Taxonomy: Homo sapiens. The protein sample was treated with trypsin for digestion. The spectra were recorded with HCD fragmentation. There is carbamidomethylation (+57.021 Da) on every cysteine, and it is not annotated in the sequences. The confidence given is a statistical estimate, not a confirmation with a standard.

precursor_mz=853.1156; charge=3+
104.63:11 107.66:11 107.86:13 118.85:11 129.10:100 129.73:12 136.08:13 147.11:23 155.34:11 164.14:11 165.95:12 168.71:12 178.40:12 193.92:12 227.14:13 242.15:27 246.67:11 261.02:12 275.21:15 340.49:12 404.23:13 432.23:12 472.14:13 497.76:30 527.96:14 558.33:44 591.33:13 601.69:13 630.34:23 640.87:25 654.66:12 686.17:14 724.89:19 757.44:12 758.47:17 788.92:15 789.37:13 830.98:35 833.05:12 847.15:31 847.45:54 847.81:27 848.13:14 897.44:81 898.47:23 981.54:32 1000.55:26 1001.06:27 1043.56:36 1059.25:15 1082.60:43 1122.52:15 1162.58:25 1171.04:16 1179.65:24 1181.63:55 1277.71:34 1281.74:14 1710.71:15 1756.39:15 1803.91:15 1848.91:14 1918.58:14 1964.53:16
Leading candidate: (ac)-NILDRQDPPSVVVTSHQAPGEKK, probability 90%
Mods: acetylation on the N-terminus
Calculated monoisotopic mass: 2556.3296 Da
Error: -1.8 ppm
Explained intensity: 36%
Protein: Zinc-alpha-2-glycoprotein (AZGP1, P25311)
Residues: 199-221
Observed mass: 2556.325 Da
Ion assignments: y1-H2O at 129.10; b7 at 897.44; y11 at 1181.63; prec-NH3+++ at 847.45; y5 at 558.33; b8++ at 497.76; a2 at 242.15; y12++ at 640.87; y1 at 147.11; y14-H2O++ at 724.89; y2 at 275.21; b14++ at 788.92; y11++ at 591.33